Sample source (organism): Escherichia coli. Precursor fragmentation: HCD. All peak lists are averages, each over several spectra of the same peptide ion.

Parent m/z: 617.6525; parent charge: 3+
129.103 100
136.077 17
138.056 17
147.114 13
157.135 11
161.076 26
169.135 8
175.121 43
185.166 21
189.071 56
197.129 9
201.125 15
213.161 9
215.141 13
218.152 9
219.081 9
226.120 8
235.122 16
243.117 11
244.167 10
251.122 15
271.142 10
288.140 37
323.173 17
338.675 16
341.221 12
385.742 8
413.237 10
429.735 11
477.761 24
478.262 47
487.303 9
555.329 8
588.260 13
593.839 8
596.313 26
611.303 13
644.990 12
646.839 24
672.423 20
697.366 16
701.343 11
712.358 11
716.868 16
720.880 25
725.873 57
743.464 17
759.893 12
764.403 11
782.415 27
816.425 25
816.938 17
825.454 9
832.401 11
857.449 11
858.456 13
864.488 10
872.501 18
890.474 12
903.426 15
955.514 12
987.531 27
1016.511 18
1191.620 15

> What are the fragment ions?
y1 +R = 175.12 | y4 +QAI = 487.30 | y6 +GK = 672.42 | y7 +A = 743.46 | y8 +E = 872.50 | y9 +D = 987.53 | y11 +GF = 1191.62 | y11²⁺ = 596.31 | y12²⁺ +T = 646.84 | y13²⁺ +T = 697.37 | y14²⁺ +G = 725.87 | y15²⁺ +I = 782.42 | b2 +GM = 189.07 | b3 +V = 288.14 | y14-H2O²⁺ = 716.87 | a2 = 161.08

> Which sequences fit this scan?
{"GMVIGTTGFDEAGKQAIR": "very high, 99%"}

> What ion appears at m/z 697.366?
The ion y13²⁺ accounts for m/z 697.366: the last 13 residues (TTGFDEAGKQAIR), charge 2+.